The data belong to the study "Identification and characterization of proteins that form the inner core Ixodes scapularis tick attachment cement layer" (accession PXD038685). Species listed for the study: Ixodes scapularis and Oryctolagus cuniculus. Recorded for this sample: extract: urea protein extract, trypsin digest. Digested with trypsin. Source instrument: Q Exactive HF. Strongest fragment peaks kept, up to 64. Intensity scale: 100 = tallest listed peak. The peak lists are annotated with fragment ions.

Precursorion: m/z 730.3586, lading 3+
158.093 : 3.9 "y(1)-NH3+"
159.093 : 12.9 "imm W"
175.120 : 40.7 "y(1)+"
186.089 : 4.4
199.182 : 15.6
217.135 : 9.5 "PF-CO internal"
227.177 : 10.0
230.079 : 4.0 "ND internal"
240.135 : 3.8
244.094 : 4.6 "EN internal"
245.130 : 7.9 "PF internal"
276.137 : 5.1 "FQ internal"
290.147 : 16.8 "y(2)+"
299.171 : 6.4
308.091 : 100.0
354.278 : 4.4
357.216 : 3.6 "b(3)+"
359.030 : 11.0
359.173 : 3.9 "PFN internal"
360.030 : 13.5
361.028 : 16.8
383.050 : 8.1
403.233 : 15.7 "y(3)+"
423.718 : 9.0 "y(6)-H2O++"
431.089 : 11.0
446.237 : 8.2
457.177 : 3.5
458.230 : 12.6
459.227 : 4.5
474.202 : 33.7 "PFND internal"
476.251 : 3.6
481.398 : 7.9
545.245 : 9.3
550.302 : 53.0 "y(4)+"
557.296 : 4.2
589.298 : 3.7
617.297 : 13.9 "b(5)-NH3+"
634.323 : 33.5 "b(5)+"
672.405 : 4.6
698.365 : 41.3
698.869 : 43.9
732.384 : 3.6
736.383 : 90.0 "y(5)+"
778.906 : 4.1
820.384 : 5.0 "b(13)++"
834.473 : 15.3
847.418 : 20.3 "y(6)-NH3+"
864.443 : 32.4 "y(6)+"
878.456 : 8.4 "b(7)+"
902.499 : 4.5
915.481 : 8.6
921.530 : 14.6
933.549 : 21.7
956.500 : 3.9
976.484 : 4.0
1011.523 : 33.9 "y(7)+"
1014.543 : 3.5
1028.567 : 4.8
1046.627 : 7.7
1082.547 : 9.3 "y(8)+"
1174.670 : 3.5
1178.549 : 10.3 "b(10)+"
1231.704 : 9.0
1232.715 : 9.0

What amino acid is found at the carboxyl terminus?
Arginine, R.

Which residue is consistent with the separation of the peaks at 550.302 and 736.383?
It works out to 186.081, which fits tryptophan (W) (residue mass 186.079).

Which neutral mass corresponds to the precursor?
2188.054 Da, found by subtracting 1.00728 from the m/z and multiplying the difference by 3.

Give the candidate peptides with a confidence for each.
KVENYPFNDAFQWFIDR [confident, 99%]
Looks chimeric with: LIGQIVSSITASLR/2 at m/z 729.44, with b(2)+ at 227.18; y(8)+ at 834.47; y(9)+ at 933.55; y(10)+ at 1046.63; y(12)+ at 1231.70